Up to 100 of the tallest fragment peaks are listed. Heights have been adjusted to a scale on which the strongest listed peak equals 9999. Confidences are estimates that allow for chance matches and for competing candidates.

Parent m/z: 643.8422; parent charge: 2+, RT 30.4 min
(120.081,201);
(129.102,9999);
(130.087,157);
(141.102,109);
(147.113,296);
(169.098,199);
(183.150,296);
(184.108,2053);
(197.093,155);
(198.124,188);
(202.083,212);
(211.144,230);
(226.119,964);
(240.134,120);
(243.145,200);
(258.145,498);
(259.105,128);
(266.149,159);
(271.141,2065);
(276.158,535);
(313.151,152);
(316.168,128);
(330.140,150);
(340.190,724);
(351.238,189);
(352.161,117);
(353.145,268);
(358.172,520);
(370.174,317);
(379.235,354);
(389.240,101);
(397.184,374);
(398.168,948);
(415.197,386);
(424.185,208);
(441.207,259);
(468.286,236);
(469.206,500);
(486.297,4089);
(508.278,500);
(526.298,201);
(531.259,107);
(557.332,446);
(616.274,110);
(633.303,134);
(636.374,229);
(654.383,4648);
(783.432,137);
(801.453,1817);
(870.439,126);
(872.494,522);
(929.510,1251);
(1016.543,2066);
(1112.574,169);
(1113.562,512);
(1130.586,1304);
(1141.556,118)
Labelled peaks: 147.113: y1 | 276.158: y2 | 389.240: y3 | 486.297: y4 | 557.332: y5 | 654.383: y6 | 801.453: y7 | 872.494: y8 | 929.510: y9 | 1016.543: y10 | 1130.586: y11 | 271.141: b2 | 358.172: b3 | 415.197: b4 | 633.303: b6 | 130.087: y1-NH3 | 258.145: y2-H2O | 468.286: y4-H2O | 636.374: y6-H2O | 1112.574: y11-H2O | 1113.562: y11-NH3 | 397.184: b4-H2O | 398.168: b4-NH3 | 469.206: b5-NH3 | 616.274: b6-NH3 | 129.102: a1 | 243.145: a2 | 141.102: internal-PA-CO | 169.098: internal-PA | 183.150: internal-PI-CO | 202.083: internal-NS | 211.144: internal-PI | 259.105: internal-NSG | 266.149: internal-PAP | 316.168: internal-AFP | 330.140: internal-NSGA | 340.190: internal-PIE | 379.235: internal-PAPI | 508.278: internal-PAPIE | 120.081: imm(F)
Peptide matches:
* (+57.02)-VNSGAFPAPIEK, probability 80%
* other, probability 20%

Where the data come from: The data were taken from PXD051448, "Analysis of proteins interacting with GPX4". The sample under study is from Homo sapiens. Sample details: strain: A375; material: cell lysate; genotype: empty vector; extract: anti-Flag immunoprecipitation. The digestion used trypsin. The instrument in this experiment was LTQ Orbitrap; ions were fragmented by HCD.